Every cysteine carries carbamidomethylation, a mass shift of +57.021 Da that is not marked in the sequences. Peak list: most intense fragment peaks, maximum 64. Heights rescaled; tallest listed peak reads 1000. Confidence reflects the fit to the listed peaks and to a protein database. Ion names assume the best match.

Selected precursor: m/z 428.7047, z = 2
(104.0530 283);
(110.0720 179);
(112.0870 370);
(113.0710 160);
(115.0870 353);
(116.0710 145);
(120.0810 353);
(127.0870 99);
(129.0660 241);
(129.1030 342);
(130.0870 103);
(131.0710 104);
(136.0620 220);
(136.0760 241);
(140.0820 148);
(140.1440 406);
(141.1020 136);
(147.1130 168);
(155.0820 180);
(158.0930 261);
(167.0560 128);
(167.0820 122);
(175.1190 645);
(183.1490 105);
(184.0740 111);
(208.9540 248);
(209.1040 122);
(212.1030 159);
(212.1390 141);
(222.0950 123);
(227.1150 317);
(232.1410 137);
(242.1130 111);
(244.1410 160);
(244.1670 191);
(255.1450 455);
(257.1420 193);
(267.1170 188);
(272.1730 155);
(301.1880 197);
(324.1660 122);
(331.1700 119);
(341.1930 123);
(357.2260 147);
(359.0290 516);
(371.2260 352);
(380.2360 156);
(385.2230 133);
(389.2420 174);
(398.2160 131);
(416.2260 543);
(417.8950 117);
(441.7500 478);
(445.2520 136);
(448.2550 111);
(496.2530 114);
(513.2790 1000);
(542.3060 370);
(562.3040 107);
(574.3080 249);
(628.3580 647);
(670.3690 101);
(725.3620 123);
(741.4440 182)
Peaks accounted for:
* 147.1130 = y1
* 244.1670 = y2
* 301.1880 = y3
* 448.2550 = y4
* 562.3040 = y5
* 725.3620 = y6
* 129.1030 = y1-H2O
* 130.0870 = y1-NH3
* 267.1170 = a2
* 104.0530 = imm. M
* 120.0810 = imm. F
* 136.0760 = imm. Y
Interpretation: MYNFGPK (prob. 90%)
Theoretical neutral mass: 855.3949 Da
Error: -0.1 ppm
Share of listed intensity explained: 16%
Bond coverage: 6 of 6
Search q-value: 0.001
Order taken from the database: none

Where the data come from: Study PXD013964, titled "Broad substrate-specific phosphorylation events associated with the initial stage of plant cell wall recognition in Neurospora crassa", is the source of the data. Sample origin: Neurospora crassa. Sample conditions: strain: FGSC 2489; genotype: wild type; medium: Vogel's salts, pre-grown on 2% sucrose; treatment: glucomannodextrins; dose: 2 mM; time: 2 minute; extract: IMAC phosphopeptide enrichment. The digest was prepared with trypsin. MS used: Q Exactive.